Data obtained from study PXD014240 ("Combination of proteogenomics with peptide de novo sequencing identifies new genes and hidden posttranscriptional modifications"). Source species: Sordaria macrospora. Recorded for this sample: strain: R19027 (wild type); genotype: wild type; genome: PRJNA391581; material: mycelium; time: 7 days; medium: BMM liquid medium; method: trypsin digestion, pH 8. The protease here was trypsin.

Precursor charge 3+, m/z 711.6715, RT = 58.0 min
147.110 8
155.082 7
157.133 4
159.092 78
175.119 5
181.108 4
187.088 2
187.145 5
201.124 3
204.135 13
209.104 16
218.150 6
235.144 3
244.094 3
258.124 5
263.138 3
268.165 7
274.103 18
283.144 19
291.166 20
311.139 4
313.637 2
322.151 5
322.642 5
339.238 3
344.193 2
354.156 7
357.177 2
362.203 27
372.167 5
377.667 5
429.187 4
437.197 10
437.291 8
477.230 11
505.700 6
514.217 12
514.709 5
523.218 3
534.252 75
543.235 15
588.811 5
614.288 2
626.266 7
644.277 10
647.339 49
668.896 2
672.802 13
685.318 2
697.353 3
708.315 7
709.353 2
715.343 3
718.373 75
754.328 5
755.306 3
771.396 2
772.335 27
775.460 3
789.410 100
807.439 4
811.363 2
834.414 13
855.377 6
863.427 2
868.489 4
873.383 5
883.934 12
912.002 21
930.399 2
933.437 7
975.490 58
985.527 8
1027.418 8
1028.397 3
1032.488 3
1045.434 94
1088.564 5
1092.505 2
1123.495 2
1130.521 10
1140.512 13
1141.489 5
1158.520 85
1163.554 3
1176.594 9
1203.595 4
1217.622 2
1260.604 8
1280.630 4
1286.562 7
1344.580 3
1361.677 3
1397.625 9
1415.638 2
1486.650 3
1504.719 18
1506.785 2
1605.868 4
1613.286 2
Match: HAYGNTQTGDLWAALGDASGK
Reliability: secure
Molecular formula: C92H137N27O32
Calculated monoisotopic mass: 2131.9923 Da
Matched intensity: 79%
Backbone bonds with an ion: 18 of 20
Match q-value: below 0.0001
Taxon: Sordaria macrospora
Precursor neutral mass: 2131.993 Da
Annotation: immonium W 159.09 | a2 181.11 | y2 204.14 | b2 209.10 | int(GDA) 244.09 | int(WA) 258.12 | int(TGD) 274.10 | y3 291.17 | b6-H2O 2+ 313.64 | b6 2+ 322.64 | y4-H2O 344.19 | b3-H2O 354.16 | int(ALGD) 357.18 | y4 362.20 | b3 372.17 | b7-H2O 2+ 377.67 | b4 429.19 | b8 2+ 437.20 | y5 477.23 | b10-H2O 2+ 514.22 | b10-NH3 2+ 514.71 | b10 2+ 523.22 | y6 534.25 | b5 543.24 | b6-H2O 626.27 | b6 644.28 | y7 647.34 | b12 2+ 672.80 | b13 2+ 708.32 | y8 718.37 | b7-H2O 754.33 | b7-NH3 755.31 | y9-H2O 771.40 | b7 772.34 | y9 789.41 | b8-H2O 855.38 | b8 873.38 | b9 930.40 | y10 975.49 | b10-H2O 1027.42 | b10-NH3 1028.40 | b10 1045.43 | y11 1088.56 | a11 1130.52 | b11-H2O 1140.51 | b11-NH3 1141.49 | b11 1158.52 | y12 1203.60 | y13 1260.60 | b12 1344.58 | y14 1361.68 | b13-H2O 1397.63 | b13 1415.64 | b14 1486.65